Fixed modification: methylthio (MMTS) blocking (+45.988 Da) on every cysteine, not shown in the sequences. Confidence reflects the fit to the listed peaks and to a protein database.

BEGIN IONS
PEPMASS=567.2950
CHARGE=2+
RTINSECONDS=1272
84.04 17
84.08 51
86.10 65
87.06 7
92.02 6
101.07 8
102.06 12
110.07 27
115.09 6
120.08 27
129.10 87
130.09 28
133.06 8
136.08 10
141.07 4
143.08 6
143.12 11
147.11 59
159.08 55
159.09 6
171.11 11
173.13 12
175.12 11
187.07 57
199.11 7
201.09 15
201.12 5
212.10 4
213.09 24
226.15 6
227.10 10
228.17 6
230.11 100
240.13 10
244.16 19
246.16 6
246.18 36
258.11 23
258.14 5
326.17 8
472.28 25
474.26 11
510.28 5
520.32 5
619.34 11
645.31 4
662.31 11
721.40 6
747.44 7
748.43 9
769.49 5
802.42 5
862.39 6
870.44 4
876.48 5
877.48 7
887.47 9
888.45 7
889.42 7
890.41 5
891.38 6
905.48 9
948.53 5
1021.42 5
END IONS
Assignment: DAAEKFPEVK (secure, 99%)
Error: -0.9 ppm; Taxon: Diaphorina citri
Explained peaks: [(84.04, "imm(E-18)"), (84.08, "imm(K-17)"), (102.06, "imm(E)"), (115.09, "AA-28 internal"), (120.08, "imm(F)"), (129.10, "y1-18"), (130.09, "y1-17"), (143.08, "AA internal"), (147.11, "y1"), (159.08, "a2"), (187.07, "b2"), (199.11, "PE-28 internal"), (201.09, "AE internal"), (227.10, "PE internal"), (228.17, "y2-18"), (230.11, "a3"), (240.13, "EK-18 internal"), (246.18, "y2"), (258.11, "b3"), (258.14, "EK internal"), (326.17, "PEV internal"), (472.28, "y4"), (474.26, "y8(2+)"), (619.34, "y5"), (662.31, "b6"), (747.44, "y6"), (876.48, "y7")]

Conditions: The sample derives from Diaphorina citri. Protease for the digest: trypsin. The instrument in this experiment was Q Exactive.